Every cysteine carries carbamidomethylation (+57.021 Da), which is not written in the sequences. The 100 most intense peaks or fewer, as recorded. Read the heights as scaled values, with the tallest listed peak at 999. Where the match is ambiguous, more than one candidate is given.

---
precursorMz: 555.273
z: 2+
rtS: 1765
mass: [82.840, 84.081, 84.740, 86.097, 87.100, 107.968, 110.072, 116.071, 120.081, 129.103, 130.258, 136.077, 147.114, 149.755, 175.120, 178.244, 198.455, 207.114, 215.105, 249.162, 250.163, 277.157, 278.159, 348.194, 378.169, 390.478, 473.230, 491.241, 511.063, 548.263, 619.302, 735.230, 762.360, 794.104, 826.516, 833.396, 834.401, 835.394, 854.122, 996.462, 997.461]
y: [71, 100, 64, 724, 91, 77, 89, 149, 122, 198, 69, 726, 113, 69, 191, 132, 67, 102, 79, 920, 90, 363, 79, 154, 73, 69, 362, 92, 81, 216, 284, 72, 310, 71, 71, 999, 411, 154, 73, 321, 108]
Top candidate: LYAEAAW[Oxidation]NR
Est. probability: 0.75
Measured neutral mass: 1108.531 Da
Fragment annotation:
- y1, 175.12
- y3, 491.24
- y6, 762.36
- y7, 833.40
- y8, 996.46
- b2, 277.16
- b3, 348.19
- y3-18, 473.23
- a2, 249.16
- Imm-L/I, 86.10
- Imm-Y, 136.08
- Imm-L/I isotope, 87.10
- a2 isotope, 250.16
- b2 isotope, 278.16
- y7 isotope, 834.40
- y8 isotope, 997.46

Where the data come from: The origin of the sample is Prevotella intermedia ATCC 25611 = DSM 20706. Digestion was done with trypsin. Spectra were acquired on Orbitrap Fusion Lumos.